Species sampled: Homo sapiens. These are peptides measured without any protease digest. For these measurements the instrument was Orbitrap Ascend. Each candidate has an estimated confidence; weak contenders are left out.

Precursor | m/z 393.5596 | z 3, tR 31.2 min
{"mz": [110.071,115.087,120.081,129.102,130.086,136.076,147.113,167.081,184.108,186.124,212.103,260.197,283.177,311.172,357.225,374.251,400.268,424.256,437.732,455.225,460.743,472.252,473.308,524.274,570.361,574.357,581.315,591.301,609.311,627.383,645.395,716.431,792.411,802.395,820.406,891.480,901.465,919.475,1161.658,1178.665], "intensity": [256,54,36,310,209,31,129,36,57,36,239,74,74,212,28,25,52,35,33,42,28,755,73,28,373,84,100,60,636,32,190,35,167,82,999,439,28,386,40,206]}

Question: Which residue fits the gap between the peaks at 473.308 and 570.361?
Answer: Gap: 97.053 | Match: proline (P) | Residue mass: 97.053

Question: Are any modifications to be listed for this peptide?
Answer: No modification to report.

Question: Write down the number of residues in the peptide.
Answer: Residue count: 10.

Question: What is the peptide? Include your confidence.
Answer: RSLDHPNVLK
Conf.: 0.99

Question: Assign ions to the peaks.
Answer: y(1) at 147.113 | y(2) at 260.197 | y(4) at 473.308 | y(5) at 570.361 | b(3) at 357.225 | b(4) at 472.252 | b(5) at 609.311 | b(7) at 820.406 | b(8) at 919.475 | y(1)-H2O at 129.102 | y(1)-NH3 at 130.086 | b(4)-NH3 at 455.225 | b(5)-H2O at 591.301 | b(7)-H2O at 802.395 | b(8)-H2O at 901.465 | a(5) at 581.315 | a(7) at 792.411 | a(8) at 891.480 | parent at 1178.665 | int PN-CO at 184.108 | int PN at 212.103 | int PNV at 311.172 | int PNVL at 424.256 | H immonium at 110.071

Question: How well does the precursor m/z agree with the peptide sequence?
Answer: Theory gives m/z 393.5595; the error is then +0.2 ppm.

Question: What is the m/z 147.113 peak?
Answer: The peak at m/z 147.113 comes from y(1), that is, the last residue (K), charge 1+.